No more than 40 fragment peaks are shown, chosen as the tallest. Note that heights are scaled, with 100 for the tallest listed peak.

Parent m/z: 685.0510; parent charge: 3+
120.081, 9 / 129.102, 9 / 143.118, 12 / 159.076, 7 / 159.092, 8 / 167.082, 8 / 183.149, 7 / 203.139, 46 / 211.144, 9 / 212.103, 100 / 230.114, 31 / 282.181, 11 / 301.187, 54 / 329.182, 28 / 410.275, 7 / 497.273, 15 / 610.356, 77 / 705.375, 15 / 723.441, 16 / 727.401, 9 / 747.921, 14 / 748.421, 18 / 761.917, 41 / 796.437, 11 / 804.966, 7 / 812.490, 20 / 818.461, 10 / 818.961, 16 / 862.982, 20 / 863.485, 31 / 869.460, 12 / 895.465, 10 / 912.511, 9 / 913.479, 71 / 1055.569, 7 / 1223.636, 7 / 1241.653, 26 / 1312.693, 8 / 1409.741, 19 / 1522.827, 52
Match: ASAVPLAKTDTWPKDVGILA
How sure: 90%
Mods: none; Elemental formula: C94H153N23O28; Error: +2.7 ppm; Matched intensity: 60%; Backbone bonds with an ion: 8 of 19; Taxon: Homo sapiens; Observed mass: 2052.131 Da
Labelled peaks: 212.103 b3-H2O; 610.356 b7; 301.187 a4; 203.139 y2; 863.485 y16 2+ M+1; 230.114 b3; 329.182 b4; 1241.653 b12; 862.982 y16 2+; 812.490 y8; 497.273 internal PKDVG; 869.460 b17 2+; 282.181 internal PLA; 912.511 y17 2+; 211.144 internal PL; 159.092 W immonium; 183.149 internal PL-CO; 410.275 internal PLAK; 159.076 b2; 1055.569 b11; 1223.636 b12-H2O

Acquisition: The material is from Homo sapiens. Experimental condition: extract: HLA-I bound peptides (immunoprecipitation). Protease digestion: not performed. MS/MS on Orbitrap Fusion Lumos, fragmentation by HCD.